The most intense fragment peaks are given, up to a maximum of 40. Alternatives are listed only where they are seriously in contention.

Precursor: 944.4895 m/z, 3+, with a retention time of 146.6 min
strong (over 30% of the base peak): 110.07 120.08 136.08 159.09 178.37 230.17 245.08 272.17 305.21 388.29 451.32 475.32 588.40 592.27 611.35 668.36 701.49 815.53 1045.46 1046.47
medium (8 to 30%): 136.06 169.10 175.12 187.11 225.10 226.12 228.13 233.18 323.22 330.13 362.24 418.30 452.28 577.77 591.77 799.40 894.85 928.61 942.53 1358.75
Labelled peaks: 451.32 y1 +K(+304.21), 611.35 y2 +C(+57.02), 362.24 b1 +(+304.21)-G, 475.32 b2 +L, 588.40 b3 +I, 701.49 b4 +I, 815.53 b5 +N, 928.61 b6 +L, 1358.75 b10, 305.21 intact tag
Proposed peptides: {"(+304.21)-GLIINLEDGEIC(+57.02)LNSM(+15.99)QC(+57.02)K(+304.21)": "99%"}
Chemical formula: C107[13C]14H205N27[15N]4O39S3 | Precursor mass error: -2.0 ppm | Backbone bonds with an ion: 9 of 18 | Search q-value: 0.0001 | Protein: Colipase (Clps, Q9CQC2) | Position in protein: 24-42 | Measured neutral mass: 2830.447 Da

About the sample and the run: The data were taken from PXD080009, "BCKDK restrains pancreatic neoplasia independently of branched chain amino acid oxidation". Species sampled: Mus musculus. Sample conditions: material: pancreas tissue; extract: phosphopeptide enrichment (Fe-NTA). The protease here was trypsin. The measurements used Orbitrap Fusion Lumos as the mass spectrometer and HCD for fragmentation.